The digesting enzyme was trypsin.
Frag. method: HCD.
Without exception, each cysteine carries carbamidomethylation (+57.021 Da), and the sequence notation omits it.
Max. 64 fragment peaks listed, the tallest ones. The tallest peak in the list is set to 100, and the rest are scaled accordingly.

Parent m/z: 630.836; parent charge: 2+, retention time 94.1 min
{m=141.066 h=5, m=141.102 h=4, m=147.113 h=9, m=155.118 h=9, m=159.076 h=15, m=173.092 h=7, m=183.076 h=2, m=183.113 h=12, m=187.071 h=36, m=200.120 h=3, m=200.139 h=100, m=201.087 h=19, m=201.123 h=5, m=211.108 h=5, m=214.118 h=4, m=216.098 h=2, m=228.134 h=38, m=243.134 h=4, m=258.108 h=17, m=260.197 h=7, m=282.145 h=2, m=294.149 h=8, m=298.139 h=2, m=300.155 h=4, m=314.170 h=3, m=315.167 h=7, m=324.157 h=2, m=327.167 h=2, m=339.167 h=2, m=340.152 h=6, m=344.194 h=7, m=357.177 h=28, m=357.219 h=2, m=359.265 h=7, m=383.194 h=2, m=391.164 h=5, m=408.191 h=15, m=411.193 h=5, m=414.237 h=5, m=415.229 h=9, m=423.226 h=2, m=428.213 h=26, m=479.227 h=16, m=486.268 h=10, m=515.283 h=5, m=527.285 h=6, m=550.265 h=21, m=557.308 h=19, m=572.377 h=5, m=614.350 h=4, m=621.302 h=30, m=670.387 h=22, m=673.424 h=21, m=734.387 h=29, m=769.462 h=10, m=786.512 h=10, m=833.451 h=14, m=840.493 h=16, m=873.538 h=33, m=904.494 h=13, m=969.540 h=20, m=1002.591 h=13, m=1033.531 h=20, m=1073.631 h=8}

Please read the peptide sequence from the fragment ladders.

Converting the precursor at m/z 630.836 (2+) to neutral mass gives 1259.657 Da.

We read the y series from the C-terminus, starting from water plus a proton (19.018):
y1 147.113: +128.095 = K
y2 294.149: +147.036 = M(+15.99)
y3 408.191: +114.042 = N
y4 479.227: +71.036 = A
y5 550.265: +71.038 = A
y6 621.302: +71.037 = A
y7 734.387: +113.085 = L/I
y8 833.451: +99.064 = V
y9 904.494: +71.043 = A
y10 1033.531: +129.037 = E
The whole peptide (MH+) lies 227.13 above the last y ion, matching a gap consistent with A + R, or L/I + N, or Q + V

b ions, from the N-terminus, starting at a proton (1.007):
b2 228.134: +227.127 = a gap consistent with A + R, or L/I + N, or Q + V
b3 357.177: +129.043 = E
b4 428.213: +71.036 = A
b5 527.285: +99.072 = V

These steps get as far as [227.127 Da]EAVLAAANM(+15.99)K, leaving the gaps open. L = Leu or Ile.

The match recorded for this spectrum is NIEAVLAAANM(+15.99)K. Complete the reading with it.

NI accounts for the 227.127 gap (calc. 227.127).
The peptide's calculated mass is 1259.654 Da.

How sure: high
Annotated peaks: 147.113 (y1) | 173.092 (int EA-CO) | 183.076 (int EA-H2O) | 200.139 (a2) | 201.087 (int EA) | 211.108 (b2-NH3) | 214.118 (int AAA) | 228.134 (b2) | 243.134 (int IE) | 282.145 (int EAV-H2O) | 294.149 (y2) | 300.155 (int EAV) | 314.170 (int IEA) | 339.167 (b3-H2O) | 340.152 (b3-NH3) | 344.194 (y3-CH4SO) | 357.177 (b3) | 391.164 (y3-NH3) | 408.191 (y3) | 415.229 (y4-CH4SO) | 428.213 (b4) | 479.227 (y4) | 486.268 (y5-CH4SO) | 527.285 (b5) | 550.265 (y5) | 557.308 (y6-CH4SO) | 621.302 (y6) | 670.387 (y7-CH4SO) | 734.387 (y7) | 833.451 (y8) | 840.493 (y9-CH4SO) | 904.494 (y9) | 969.540 (y10-CH4SO) | 1033.531 (y10)
Further peaks fit a co-eluting peptide: GEAESLTNVVLK, charge 2, m/z 630.35; its peaks: 187.071 (b2) | 258.108 (b3) | 260.197 (y2) | 359.265 (y3) | 572.377 (y5) | 673.424 (y6) | 786.512 (y7) | 873.538 (y8)